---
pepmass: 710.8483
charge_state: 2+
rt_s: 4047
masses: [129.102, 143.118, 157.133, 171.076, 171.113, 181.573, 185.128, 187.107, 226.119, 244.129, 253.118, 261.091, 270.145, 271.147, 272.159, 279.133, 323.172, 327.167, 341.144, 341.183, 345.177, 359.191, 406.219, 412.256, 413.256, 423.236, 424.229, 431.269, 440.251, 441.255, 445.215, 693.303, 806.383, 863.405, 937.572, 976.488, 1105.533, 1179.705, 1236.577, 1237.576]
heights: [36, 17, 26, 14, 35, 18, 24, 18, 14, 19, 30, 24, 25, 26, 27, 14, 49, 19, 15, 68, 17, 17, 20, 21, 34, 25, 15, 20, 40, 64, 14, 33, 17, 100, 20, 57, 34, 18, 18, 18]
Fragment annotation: a2 = 157.133; b2 = 185.128; int LGIQ = 412.256; b4 = 445.215; y5 = 693.303; y6 = 806.383; y7 = 863.405; y8 = 976.488; y9 = 1105.533; y10 = 1236.577; y10 13C = 1237.576
Top candidate: ALMELGIQEC[Carbamidomethyl]TR 99%
Molecular formula: C58H101N17O20S2 | Precursor mass error: -2.1 ppm | Species: Homo sapiens | Neutral mass: 1419.682 Da

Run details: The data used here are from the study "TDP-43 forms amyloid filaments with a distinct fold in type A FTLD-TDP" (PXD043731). Sample origin: Homo sapiens. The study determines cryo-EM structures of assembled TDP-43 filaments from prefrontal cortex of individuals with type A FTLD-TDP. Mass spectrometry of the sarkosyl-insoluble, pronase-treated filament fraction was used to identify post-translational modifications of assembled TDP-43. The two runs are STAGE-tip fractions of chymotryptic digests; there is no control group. The proteins underwent chymotrypsin digestion. Spectra were recorded on Orbitrap Eclipse using HCD fragmentation.